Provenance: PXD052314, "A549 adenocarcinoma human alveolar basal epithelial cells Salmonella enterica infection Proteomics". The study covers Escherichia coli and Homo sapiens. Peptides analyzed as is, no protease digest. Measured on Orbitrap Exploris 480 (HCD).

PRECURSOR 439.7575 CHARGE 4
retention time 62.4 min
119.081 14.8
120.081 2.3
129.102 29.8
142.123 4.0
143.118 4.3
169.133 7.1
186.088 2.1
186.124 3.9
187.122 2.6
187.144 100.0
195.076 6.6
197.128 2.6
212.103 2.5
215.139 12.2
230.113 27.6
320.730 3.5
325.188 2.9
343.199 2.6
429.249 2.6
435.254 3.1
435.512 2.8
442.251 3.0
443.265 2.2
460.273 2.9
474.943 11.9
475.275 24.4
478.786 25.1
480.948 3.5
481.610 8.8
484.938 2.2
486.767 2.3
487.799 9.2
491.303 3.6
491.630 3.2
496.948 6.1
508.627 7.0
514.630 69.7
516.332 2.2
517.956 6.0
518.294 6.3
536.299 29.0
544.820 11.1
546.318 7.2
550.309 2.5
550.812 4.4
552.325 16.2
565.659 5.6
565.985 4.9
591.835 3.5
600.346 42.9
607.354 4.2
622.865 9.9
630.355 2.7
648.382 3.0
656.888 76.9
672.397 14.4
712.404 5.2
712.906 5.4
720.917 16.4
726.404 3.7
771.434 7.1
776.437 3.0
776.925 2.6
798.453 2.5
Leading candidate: TLTQIKDAVRDGLRAV
How sure: 99%
Elemental formula: C75H134N24O24
Theoretical neutral mass: 1755.0003 Da
Precursor mass error: +0.3 ppm
Backbone bonds with an ion: 9 of 15
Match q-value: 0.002
Residues the ladder does not order: V9-R10, D11-V16
Peaks accounted for:
119.081 14.8 <n/a>
120.081 2.3 <n/a>
129.102 29.8 <n/a>
142.123 4.0 <n/a>
143.118 4.3 <n/a>
169.133 7.1 <n/a>
186.088 2.1 <n/a>
186.124 3.9 <n/a>
187.122 2.6 <n/a>
187.144 100.0 <a2>
195.076 6.6 <n/a>
197.128 2.6 <b2-H2O>
212.103 2.5 <internal TQ-H2O>
215.139 12.2 <b2>
230.113 27.6 <internal TQ>
320.730 3.5 <n/a>
325.188 2.9 <internal LTQ-H2O>
343.199 2.6 <internal LTQ>
429.249 2.6 <n/a>
435.254 3.1 <precursor-H2O++++>
435.512 2.8 <n/a>
442.251 3.0 <n/a>
443.265 2.2 <y8++>
460.273 2.9 <n/a>
474.943 11.9 <n/a>
475.275 24.4 <n/a>
478.786 25.1 <y9++>
480.948 3.5 <y13+++>
481.610 8.8 <n/a>
484.938 2.2 <n/a>
486.767 2.3 <n/a>
487.799 9.2 <n/a>
491.303 3.6 <n/a>
491.630 3.2 <n/a>
496.948 6.1 <n/a>
508.627 7.0 <n/a>
514.630 69.7 <y14+++>
516.332 2.2 <n/a>
517.956 6.0 <n/a>
518.294 6.3 <n/a>
536.299 29.0 <y10++>
544.820 11.1 <n/a>
546.318 7.2 <n/a>
550.309 2.5 <n/a>
550.812 4.4 <n/a>
552.325 16.2 <y15+++>
565.659 5.6 <n/a>
565.985 4.9 <n/a>
591.835 3.5 <y11-NH3++>
600.346 42.9 <y11++>
607.354 4.2 <n/a>
622.865 9.9 <n/a>
630.355 2.7 <y6>
648.382 3.0 <n/a>
656.888 76.9 <y12++>
672.397 14.4 <n/a>
712.404 5.2 <y13-NH3++>
712.906 5.4 <y13-NH3++ isotope>
720.917 16.4 <y13++>
726.404 3.7 <n/a>
771.434 7.1 <y14++>
776.437 3.0 <n/a>
776.925 2.6 <n/a>
798.453 2.5 <n/a>